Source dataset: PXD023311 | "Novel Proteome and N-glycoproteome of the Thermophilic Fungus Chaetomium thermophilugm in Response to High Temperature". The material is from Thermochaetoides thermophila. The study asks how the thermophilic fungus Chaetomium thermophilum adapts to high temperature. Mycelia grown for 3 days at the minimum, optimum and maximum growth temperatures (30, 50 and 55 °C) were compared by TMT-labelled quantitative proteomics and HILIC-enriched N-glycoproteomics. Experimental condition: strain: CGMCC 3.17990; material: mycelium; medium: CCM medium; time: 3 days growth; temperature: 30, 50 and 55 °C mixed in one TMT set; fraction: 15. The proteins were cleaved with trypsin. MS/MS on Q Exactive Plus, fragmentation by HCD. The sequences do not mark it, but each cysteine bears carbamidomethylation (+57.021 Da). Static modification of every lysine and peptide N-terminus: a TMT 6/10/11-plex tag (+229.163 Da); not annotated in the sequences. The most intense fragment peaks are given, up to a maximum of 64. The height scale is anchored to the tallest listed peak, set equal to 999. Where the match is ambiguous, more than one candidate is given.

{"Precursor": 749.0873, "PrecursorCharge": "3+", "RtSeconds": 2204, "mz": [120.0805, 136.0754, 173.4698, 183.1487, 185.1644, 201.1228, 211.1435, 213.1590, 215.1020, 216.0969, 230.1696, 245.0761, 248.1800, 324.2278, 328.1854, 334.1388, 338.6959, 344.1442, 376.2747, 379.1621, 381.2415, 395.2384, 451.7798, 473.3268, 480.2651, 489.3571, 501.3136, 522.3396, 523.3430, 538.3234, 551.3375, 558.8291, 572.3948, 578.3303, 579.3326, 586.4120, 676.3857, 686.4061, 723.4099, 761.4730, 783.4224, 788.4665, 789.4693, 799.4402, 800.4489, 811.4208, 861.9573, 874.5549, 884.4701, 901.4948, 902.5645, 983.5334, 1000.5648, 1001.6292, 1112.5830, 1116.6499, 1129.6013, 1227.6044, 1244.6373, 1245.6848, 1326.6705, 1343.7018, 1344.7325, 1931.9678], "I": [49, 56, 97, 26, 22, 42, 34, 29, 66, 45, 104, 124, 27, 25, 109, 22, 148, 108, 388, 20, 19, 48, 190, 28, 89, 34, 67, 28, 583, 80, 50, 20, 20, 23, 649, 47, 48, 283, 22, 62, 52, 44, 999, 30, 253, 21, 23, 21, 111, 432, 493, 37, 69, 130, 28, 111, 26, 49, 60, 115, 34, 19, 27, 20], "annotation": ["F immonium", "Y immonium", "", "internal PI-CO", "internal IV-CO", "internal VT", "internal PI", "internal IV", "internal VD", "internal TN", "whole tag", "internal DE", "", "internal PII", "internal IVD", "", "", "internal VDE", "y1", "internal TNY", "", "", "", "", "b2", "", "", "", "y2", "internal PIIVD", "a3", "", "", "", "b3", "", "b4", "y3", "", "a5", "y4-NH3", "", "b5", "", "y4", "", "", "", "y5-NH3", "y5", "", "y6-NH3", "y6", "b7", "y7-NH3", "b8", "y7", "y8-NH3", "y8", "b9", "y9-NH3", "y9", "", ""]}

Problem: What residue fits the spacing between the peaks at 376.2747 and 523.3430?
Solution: A residue mass of 147.0684, that of phenylalanine (F), matches the observed gap of 147.0683.

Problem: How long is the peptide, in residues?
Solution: The peptide is 15 residues long.

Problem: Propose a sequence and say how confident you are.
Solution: SYVPIIVDEVTNYFK
Probability correct: 99%
Not ruled out: none

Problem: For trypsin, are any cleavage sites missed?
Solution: There are none.

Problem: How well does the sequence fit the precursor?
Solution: A theoretical m/z of 749.0889 puts the error at -2.1 ppm.